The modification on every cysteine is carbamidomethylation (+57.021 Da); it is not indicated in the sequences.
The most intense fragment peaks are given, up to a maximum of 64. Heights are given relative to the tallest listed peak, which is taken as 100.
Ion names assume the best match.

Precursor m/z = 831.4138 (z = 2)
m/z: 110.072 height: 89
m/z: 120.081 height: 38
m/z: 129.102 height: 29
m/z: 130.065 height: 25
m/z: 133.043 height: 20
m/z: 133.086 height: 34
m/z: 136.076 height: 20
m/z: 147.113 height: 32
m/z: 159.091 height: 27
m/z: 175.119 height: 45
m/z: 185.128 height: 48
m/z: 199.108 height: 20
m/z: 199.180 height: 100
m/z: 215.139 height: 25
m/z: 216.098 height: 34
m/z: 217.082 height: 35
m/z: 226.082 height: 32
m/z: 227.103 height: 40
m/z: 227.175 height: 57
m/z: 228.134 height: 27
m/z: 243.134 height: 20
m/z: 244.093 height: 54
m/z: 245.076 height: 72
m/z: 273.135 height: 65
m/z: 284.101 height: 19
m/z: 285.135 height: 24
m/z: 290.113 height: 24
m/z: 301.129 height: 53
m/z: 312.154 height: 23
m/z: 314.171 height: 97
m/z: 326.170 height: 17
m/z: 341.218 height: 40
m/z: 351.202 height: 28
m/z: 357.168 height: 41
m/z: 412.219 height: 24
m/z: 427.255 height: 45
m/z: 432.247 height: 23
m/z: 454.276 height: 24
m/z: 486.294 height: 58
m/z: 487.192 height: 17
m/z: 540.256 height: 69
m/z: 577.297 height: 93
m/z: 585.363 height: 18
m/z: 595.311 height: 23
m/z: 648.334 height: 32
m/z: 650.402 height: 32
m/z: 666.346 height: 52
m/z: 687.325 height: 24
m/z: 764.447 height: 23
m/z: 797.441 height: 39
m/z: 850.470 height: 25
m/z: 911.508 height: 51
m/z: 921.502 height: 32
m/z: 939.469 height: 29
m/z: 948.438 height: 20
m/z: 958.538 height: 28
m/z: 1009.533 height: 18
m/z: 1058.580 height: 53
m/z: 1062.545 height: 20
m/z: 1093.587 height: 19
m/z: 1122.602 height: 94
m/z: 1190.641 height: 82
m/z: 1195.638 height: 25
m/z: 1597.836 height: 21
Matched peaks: 147.113 y(1) +K, 351.202 y(3) +FG, 577.297 y(5) +PE, 648.334 y(6) +A, 1062.545 y(10), 301.129 b(2) +NW, 487.192 b(4) +AD, 129.102 y(1)-H2O, 284.101 b(2)-NH3, 273.135 a(2), 120.081 Imm-F, 159.091 Imm-W
Plausible peptides:
1. NWADITAEIAPEFGK	high
Mods: none
Elemental formula: C76H112N18O24
Bonds covered: 7 of 14
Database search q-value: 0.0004
Residues the ladder does not order: N1-W2, A3-D4, T6-I9, P11-E12, F13-G14

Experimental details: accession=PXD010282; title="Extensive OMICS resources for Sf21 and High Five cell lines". The study's record names Spodoptera frugiperda and Trichoplusia ni. Sample conditions: strain: Sf21; material: cells; extract: tryptic peptides, high pH reversed-phase prefractionated; method: MaxQuant Andromeda peak list, HCD FTMS. The proteins had been digested by trypsin. Fragment m/z values are singly charged equivalents where a charge could be assigned, and as recorded otherwise.